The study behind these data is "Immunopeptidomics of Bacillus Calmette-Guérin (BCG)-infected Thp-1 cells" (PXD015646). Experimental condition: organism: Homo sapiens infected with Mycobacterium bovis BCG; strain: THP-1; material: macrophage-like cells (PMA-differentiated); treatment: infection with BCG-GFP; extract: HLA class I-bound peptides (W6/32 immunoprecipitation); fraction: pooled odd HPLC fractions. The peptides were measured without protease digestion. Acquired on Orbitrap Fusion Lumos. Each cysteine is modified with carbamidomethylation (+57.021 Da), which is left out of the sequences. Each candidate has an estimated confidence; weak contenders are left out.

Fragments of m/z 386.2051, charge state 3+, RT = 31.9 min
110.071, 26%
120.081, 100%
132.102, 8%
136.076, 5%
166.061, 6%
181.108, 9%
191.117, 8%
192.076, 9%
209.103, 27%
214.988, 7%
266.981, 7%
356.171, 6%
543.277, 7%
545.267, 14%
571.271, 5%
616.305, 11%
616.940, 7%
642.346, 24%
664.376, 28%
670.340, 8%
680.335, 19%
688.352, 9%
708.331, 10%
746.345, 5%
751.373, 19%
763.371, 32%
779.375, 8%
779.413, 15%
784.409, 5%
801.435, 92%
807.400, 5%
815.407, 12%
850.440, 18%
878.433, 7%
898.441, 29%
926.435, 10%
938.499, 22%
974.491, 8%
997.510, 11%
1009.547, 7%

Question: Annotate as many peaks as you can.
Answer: 110.071 is immonium H, 120.081 is immonium F, 132.102 is y1, 136.076 is immonium Y, 181.108 is internal AH-CO, 191.117 is a2, 209.103 is internal AH, 356.171 is b3, 545.267 is internal HHNR, 571.271 is internal HNRY, 664.376 is y5, 746.345 is b6-NH3, 763.371 is b6, 784.409 is y6-NH3, 801.435 is y6, 898.441 is a7, 926.435 is b7, 938.499 is y7

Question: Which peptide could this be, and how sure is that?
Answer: FAHHNRYVL
Match confidence: 0.99
Other possibilities: none

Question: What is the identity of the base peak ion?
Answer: The m/z 120.081 peak is immonium F, meaning the immonium ion of phenylalanine.

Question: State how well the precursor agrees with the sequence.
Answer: Using the theoretical m/z of 386.2052, one obtains an error of -0.3 ppm.

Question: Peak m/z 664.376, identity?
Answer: For m/z 664.376, the assignment is y5: the last 5 residues (NRYVL), charge 1+.